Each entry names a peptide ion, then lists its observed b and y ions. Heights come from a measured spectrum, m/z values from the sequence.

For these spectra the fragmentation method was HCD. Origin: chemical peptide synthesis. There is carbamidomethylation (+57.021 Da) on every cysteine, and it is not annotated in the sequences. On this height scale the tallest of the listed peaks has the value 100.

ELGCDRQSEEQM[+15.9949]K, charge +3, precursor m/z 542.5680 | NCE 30
692.285=100 "y(11)++"
583.759=36 "y(9)++"
551.249=14 "y(4)"
663.774=13 "y(10)++"
680.292=10 "y(5)"
526.245=10 "y(8)++"
767.324=9 "y(6)"
294.148=7 "y(2)"
243.134=5 "b(2)"
748.827=5 "y(12)++"
422.207=4 "y(3)"
147.113=4 "y(1)"
384.166=1 "y(6)++"

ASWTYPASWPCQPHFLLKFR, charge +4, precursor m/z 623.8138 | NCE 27
721.890=100 "y(11)++"
481.596=31 "y(11)+++"
628.663=28 "y(15)+++"
858.446=10 "y(13)++"
942.491=8 "y(15)++"
683.017=8 "y(16)+++"
673.364=8 "y(10)++"
814.930=7 "y(12)++"
1057.630=6 "y(8)"
609.267=6 "b(5)"
529.319=4 "y(8)++"
159.076=4 "b(2)"
543.622=4 "y(12)+++"
446.203=4 "b(4)"
893.964=4 "y(14)++"
864.389=3 "b(8)"
706.320=2 "b(6)"
596.312=2 "y(14)+++"
823.519=2 "y(6)"
777.357=2 "b(7)"
345.156=2 "b(3)"
563.366=2 "y(4)"
676.450=1 "y(5)"
593.348=1 "y(9)++"
175.119=1 "y(1)"
450.282=1 "y(3)"
322.187=1 "y(2)"
480.793=1 "y(7)++"

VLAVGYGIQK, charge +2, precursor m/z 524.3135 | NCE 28
835.467=100 "y(8)"
213.160=60 "b(2)"
665.362=60 "y(6)"
284.197=38 "b(3)"
764.430=36 "y(7)"
147.113=18 "y(1)"
948.551=10 "y(9)"
608.340=9 "y(5)"
383.265=5 "b(4)"
275.171=5 "y(2)"
474.779=4 "y(9)++"
382.719=4 "y(7)++"